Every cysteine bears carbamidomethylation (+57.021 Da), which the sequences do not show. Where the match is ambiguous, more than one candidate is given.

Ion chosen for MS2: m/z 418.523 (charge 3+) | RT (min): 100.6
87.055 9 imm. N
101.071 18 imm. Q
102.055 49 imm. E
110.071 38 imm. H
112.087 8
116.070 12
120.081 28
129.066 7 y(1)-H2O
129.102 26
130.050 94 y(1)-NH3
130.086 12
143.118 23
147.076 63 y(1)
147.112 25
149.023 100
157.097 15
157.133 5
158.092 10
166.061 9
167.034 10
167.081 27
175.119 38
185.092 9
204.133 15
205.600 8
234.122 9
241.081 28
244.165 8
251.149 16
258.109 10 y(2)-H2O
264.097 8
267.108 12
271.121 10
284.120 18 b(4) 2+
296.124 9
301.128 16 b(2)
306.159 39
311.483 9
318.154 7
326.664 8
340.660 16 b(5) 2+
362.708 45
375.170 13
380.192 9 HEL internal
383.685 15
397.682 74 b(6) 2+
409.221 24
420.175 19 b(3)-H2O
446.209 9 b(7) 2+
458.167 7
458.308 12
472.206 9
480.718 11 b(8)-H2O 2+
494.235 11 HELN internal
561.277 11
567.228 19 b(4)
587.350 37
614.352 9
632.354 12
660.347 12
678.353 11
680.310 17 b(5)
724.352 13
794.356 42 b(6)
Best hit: HYHELNPSEQ
Posterior probability: 99%
Not ruled out: none close
Mods: none
Formula: C54H76N16O19
Theoretical neutral mass: 1252.5473 Da
Explained intensity: 42%
Cleavages seen: 6 of 9
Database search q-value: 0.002
Protein: 1-acyl-sn-glycerol-3-phosphate acyltransferase (plsC, O25903)
Location: 231-240
Organism: Helicobacter pylori
Measured neutral mass: 1252.547 Da
Order not fixed by the main ion series: H1-Y2, H3-E4, S8-E9

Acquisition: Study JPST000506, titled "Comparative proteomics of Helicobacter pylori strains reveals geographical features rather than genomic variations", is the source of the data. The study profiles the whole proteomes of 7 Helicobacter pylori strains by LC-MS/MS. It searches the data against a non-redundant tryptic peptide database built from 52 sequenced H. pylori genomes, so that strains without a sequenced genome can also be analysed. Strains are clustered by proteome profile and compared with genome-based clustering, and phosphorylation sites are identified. Sample conditions: organism: Helicobacter pylori. The proteins underwent trypsin digestion.